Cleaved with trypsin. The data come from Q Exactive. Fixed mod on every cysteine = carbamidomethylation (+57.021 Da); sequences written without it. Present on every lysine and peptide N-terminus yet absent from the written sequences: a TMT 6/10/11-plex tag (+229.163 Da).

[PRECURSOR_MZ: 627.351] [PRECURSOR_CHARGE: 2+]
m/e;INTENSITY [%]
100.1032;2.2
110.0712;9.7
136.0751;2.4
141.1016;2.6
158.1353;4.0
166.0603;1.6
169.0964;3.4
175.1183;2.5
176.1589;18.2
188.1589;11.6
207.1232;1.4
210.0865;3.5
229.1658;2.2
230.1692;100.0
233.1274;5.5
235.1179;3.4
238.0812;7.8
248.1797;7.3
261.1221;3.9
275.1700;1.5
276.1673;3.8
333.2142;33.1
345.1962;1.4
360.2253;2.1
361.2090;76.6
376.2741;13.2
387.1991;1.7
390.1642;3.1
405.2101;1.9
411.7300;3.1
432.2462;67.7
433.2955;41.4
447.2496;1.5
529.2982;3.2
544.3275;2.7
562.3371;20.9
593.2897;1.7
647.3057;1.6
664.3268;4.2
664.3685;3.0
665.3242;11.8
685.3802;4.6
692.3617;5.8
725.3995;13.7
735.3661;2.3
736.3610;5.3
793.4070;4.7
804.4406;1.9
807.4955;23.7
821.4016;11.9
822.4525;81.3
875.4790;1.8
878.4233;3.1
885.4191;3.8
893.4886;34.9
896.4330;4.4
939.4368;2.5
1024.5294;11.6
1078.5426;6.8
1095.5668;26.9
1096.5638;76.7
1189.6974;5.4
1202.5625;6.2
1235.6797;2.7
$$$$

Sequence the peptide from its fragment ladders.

The 2+ precursor ion, m/z 627.351, has neutral mass 1252.687 Da.

y series (read from the C-terminus; start 19.018, water plus a proton):
y1 376.2741: +357.2563 = K(+229.16)
y2 433.2955: +57.0214 = G
y3 562.3371: +129.0416 = E
y4 725.3995: +163.0624 = Y
y5 822.4525: +97.0530 = P
y6 893.4886: +71.0361 = A
Last y ion to whole peptide (MH+): 360.21 = M with the terminal +229.16

b ions, from the N-terminus, starting at a proton (1.007):
b1 361.2090: +360.2017 = M with the terminal +229.16
b2 432.2462: +71.0372 = A
b3 529.2982: +97.0520 = P
b4 692.3617: +163.0635 = Y
b5 821.4016: +129.0399 = E
b6 878.4233: +57.0217 = G
From the last b ion up to MH+ less water: 357.26 = K(+229.16)

The peptide matched here is MAPYEGK; its mass is calculated as 1252.689 Da.

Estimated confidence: almost certain
Ion assignments: y1 at 376.27 | y2 at 433.30 | y3 at 562.34 | y4 at 725.40 | y5 at 822.45 | y5^2 at 411.73 | y6 at 893.49 | y6^2 at 447.25 | b1 at 361.21 | b2 at 432.25 | b3 at 529.30 | b4 at 692.36 | b5 at 821.40 | b6 at 878.42 | y3-H2O at 544.33 | y5-H2O at 804.44 | y6-H2O at 875.48 | a1 at 333.21 | a4 at 664.37 | a5 at 793.41 | internal AP-CO at 141.10 | internal AP at 169.10 | internal PY-CO at 233.13 | internal PY at 261.12 | internal PYE at 390.16 | imm(Y) at 136.08 | intact tag at 230.17